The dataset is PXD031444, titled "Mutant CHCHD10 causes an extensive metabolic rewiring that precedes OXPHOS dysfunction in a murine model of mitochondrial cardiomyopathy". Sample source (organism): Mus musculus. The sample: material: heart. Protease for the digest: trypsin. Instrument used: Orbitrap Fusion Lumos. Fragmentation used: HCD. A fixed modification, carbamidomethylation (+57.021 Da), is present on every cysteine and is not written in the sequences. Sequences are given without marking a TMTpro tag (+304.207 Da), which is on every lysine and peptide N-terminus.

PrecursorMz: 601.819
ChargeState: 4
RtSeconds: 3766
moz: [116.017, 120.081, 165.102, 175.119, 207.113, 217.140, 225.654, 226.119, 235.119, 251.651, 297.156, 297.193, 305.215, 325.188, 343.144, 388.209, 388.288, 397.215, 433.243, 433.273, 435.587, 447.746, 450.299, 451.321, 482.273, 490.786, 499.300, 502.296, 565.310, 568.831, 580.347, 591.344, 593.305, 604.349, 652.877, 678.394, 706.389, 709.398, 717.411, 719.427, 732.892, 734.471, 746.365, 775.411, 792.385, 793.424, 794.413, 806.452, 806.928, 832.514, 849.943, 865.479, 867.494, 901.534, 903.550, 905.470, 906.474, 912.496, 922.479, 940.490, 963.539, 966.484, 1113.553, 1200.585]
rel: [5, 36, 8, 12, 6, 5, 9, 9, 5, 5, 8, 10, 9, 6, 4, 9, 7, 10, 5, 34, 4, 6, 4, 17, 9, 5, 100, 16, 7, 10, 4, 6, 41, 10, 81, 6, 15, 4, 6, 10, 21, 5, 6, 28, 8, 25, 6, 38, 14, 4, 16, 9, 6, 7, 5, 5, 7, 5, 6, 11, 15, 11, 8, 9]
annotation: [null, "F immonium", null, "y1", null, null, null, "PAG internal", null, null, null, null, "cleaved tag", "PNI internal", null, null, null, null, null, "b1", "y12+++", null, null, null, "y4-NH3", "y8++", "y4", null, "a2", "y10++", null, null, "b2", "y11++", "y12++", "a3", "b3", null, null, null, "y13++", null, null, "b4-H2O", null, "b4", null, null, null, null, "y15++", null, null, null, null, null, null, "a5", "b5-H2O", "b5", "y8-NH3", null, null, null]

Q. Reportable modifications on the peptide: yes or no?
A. No modification to report.

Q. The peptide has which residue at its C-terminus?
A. Arginine, written R.

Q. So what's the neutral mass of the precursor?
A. Neutral mass: 2403.247 Da; formula: (m/z − 1.00728) × 4.

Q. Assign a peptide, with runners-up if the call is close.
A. QCLSFCPAGVPIRDPNIR (very strong, 99%)

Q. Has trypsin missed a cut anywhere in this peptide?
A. 1: after R13.

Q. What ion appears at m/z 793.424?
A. The signal at m/z 793.424 is annotated b4: the first 4 residues (QCLS), charge 1+.

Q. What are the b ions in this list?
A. b1, b2, b3, b4 and b5.

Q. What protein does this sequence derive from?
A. Lymphocyte antigen 6C1 (Ly6c1, P0CW02), residues 73 to 90.